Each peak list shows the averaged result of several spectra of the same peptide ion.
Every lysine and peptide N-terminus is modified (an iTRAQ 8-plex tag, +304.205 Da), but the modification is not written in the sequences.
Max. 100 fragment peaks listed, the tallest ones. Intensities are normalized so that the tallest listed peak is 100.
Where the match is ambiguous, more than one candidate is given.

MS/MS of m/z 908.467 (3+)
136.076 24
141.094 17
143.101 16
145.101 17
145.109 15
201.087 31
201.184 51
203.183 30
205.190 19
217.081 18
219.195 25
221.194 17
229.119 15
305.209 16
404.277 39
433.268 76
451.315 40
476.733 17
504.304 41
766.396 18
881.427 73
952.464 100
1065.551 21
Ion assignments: 451.315 [y1 +K] | 433.268 [b1 +Q] | 504.304 [b2 +A] | 766.396 [b4 +FD] | 881.427 [b5 +D] | 952.464 [b6 +A] | 1065.551 [b7 +I] | 201.087 [internal AE] | 217.081 [internal DT] | 229.119 [internal LD] | 136.076 [Y immonium] | 305.209 [whole tag]
Putative peptide: QAFDDAIAELDTLGEESYK
P(correct): 0.90
PTMs: only the fixed ones
Calculated mass: 2722.3799 Da
Bond coverage: 7 of 18

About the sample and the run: The analysed material came from Arabidopsis thaliana. Fragmentation by HCD.